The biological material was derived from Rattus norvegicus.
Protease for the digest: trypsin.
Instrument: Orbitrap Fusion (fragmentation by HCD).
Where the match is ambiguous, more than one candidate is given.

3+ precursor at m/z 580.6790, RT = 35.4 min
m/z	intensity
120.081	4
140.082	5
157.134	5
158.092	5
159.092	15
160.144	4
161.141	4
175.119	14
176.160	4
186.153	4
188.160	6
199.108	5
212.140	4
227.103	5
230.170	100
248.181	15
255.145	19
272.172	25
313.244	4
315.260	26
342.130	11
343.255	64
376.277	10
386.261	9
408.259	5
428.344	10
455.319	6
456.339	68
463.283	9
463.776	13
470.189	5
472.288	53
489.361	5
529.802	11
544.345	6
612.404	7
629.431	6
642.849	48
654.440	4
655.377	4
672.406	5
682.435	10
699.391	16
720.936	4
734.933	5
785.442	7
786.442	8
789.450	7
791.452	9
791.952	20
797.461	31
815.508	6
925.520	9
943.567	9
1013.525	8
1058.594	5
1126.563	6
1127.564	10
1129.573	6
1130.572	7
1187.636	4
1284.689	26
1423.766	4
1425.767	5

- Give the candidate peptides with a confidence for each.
    [TMT6plex]-LLPEDQWK[TMT6plex]PR (99%)

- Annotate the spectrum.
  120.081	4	none
140.082	5	none
157.134	5	none
158.092	5	y1-17
159.092	15	W immonium
160.144	4	none
161.141	4	none
175.119	14	y1
176.160	4	none
186.153	4	none
188.160	6	none
199.108	5	internal PE-28
212.140	4	none
227.103	5	internal PE
230.170	100	whole tag
248.181	15	none
255.145	19	y2-17
272.172	25	y2
313.244	4	none
315.260	26	a1
342.130	11	internal PED
343.255	64	b1
376.277	10	none
386.261	9	none
408.259	5	y4(2+)
428.344	10	a2
455.319	6	internal K[TMT6plex]P
456.339	68	b2
463.283	9	none
463.776	13	y5-17(2+)
470.189	5	internal PEDQ
472.288	53	y5(2+)
489.361	5	none
529.802	11	y6(2+)
544.345	6	internal WK[TMT6plex]
612.404	7	y3-17
629.431	6	y3
642.849	48	y8(2+)
654.440	4	a4
655.377	4	none
672.406	5	internal QWK[TMT6plex]
682.435	10	b4
699.391	16	y9(2+)
720.936	4	none
734.933	5	b8(2+)
785.442	7	none
786.442	8	none
789.450	7	none
791.452	9	none
791.952	20	none
797.461	31	b5
815.508	6	y4
925.520	9	b6
943.567	9	y5
1013.525	8	internal PEDQWK[TMT6plex]
1058.594	5	y6
1126.563	6	none
1127.564	10	none
1129.573	6	none
1130.572	7	none
1187.636	4	y7
1284.689	26	y8
1423.766	4	none
1425.767	5	none

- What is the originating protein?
  DIS3-like exonuclease 2 (Dis3l2, A0A0G2K6W6), residues 115 to 124.